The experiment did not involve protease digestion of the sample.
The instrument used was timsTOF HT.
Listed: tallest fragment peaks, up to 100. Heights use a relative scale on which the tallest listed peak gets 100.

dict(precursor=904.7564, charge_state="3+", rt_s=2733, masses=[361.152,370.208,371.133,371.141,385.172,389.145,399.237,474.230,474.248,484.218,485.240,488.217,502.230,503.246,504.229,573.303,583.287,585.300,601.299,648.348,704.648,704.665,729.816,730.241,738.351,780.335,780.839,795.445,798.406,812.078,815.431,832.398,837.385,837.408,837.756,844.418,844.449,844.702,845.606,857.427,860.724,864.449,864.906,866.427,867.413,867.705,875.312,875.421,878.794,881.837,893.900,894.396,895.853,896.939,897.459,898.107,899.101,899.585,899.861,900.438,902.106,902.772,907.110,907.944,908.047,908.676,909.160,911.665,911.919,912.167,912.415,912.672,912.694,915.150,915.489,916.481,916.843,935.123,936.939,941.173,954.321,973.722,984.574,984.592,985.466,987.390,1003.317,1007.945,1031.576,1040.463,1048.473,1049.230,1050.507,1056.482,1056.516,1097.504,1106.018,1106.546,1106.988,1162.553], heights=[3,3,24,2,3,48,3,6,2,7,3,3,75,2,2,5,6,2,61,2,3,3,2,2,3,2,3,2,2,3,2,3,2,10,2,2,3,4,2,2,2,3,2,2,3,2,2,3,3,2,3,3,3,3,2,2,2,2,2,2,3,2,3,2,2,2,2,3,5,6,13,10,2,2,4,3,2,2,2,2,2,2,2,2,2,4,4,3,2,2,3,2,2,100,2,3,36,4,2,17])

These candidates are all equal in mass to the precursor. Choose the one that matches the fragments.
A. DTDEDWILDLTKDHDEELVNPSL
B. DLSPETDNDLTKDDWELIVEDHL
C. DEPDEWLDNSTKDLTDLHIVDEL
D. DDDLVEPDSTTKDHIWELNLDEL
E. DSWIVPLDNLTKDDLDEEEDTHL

The answer is DSWIVPLDNLTKDDLDEEEDTHL, option E. Count of matched b and y ions: 0 for A, 2 for B, 0 for C, 0 for D and 14 for E.

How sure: almost certain, 99%
Fragment annotation:
370.208 → y3+
485.240 → y4+
987.390 → y8+
729.816 → y12++
780.335 → y13++
893.900 → y15++
1007.945 → y17++
1056.482 → y18++
1106.018 → y19++
1162.553 → y20++
389.145 → b3+
502.230 → b4+
601.299 → b5+
985.466 → b17++
1097.504 → y19-NH3++
371.133 → b3-H2O+
484.218 → b4-H2O+
583.287 → b5-H2O+
361.152 → a3+
474.230 → a4+
573.303 → a5+
399.237 → internal WIV
780.839 → y13++ 13C
894.396 → y15++ 13C